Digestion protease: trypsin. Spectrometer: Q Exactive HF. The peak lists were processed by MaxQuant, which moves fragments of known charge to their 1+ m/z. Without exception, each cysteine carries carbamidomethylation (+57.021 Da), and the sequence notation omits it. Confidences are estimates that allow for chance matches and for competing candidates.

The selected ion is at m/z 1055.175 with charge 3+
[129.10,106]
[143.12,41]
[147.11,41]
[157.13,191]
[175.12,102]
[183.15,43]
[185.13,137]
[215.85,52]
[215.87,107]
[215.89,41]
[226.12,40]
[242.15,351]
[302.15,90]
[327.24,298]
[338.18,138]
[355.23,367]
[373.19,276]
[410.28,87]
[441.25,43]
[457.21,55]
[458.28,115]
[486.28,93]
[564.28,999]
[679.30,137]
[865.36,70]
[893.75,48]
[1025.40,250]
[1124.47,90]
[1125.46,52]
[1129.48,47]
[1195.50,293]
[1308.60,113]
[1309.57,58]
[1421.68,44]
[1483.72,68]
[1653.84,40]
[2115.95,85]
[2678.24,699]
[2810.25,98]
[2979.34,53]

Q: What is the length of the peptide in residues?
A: It contains 28 residues.

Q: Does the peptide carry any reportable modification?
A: Modifications to report: none.

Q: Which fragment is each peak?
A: 157.13 is a2; 175.12 is y1; 185.13 is b2; 242.15 is b3; 302.15 is internal GLM; 327.24 is a4; 338.18 is y2; 355.23 is b4; 457.21 is internal PMID; 458.28 is a5; 486.28 is b5; 564.28 is y4; 679.30 is y5; 865.36 is y7; 1025.40 is y8; 1124.47 is y9; 1195.50 is y10; 1308.60 is y11; 1421.68 is y12; 2678.24 is y23

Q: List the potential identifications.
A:
* AIGLMPMIDQGEKDDKIIAVCADDPEYR: very high

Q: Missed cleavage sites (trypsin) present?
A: 2: after K13 and K16.

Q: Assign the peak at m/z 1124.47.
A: m/z 1124.47 is y9: the last 9 residues (VCADDPEYR), charge 1+.